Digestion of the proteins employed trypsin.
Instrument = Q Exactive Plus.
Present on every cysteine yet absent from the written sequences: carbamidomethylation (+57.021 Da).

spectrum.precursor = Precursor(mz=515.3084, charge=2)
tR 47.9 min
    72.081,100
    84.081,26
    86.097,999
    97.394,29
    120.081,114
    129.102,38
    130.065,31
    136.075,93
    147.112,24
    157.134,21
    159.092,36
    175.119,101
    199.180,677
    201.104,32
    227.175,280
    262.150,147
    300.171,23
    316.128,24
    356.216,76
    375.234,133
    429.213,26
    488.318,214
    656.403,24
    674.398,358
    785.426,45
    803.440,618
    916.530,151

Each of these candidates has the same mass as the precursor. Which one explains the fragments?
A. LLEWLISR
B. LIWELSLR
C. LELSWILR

The answer is LLEWLISR, option A. Matching b and y ions: 9 for A, 6 for B and 4 for C.

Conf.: near certain, 99%
Peak labels: 86.097 [Imm-L/I] | 159.092 [Imm-W] | 175.119 [y1] | 199.180 [a2] | 227.175 [b2] | 262.150 [y2] | 300.171 [internal WL] | 316.128 [internal EW] | 356.216 [b3] | 375.234 [y3] | 429.213 [internal LEW] | 488.318 [y4] | 674.398 [y5] | 785.426 [y6-18] | 803.440 [y6] | 916.530 [y7]